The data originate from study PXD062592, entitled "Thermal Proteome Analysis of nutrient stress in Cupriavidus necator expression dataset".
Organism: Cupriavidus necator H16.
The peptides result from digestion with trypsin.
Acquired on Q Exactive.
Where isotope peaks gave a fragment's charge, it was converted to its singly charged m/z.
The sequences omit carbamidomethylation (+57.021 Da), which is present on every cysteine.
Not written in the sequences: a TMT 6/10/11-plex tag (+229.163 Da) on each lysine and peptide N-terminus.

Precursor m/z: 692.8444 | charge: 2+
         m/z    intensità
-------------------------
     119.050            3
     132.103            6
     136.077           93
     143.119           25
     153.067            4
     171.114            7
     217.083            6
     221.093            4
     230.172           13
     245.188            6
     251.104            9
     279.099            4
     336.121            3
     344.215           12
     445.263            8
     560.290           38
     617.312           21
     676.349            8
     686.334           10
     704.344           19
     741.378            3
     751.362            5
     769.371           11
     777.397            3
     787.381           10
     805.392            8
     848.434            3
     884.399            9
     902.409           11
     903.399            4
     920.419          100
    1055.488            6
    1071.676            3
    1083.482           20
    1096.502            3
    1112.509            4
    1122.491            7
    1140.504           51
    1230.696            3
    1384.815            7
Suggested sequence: NTDGSTDYGIL
Confidence: 99%
PTMs: only the fixed ones
Formula: C56[13C]4H94N13[15N]O23
Theoretical neutral mass: 1383.6721 Da
Precursor mass error: +1.6 ppm
Explained intensity: 91%
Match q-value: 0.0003
Protein: Lysozyme C (LYZ, P00698)
Location: 64-74
Organism: Gallus gallus
Peak annotations:
132.103 → y1+
136.077 → immonium Y
143.119 → GI-CO internal
171.114 → GI internal
217.083 → TD internal
221.093 → YG internal
230.172 → intact tag
245.188 → y2+
251.104 → DY-CO internal
279.099 → DY internal
336.121 → DYG internal
344.215 → b1+
445.263 → b2+
560.290 → b3+
617.312 → b4+
676.349 → a5+
686.334 → b5-H2O+
704.344 → b5+
777.397 → a6+
787.381 → b6-H2O+
805.392 → b6+
902.409 → b7-H2O+
903.399 → b7-NH3+
920.419 → b7+
1055.488 → a8+
1083.482 → b8+
1112.509 → a9+
1122.491 → b9-H2O+
1140.504 → b9+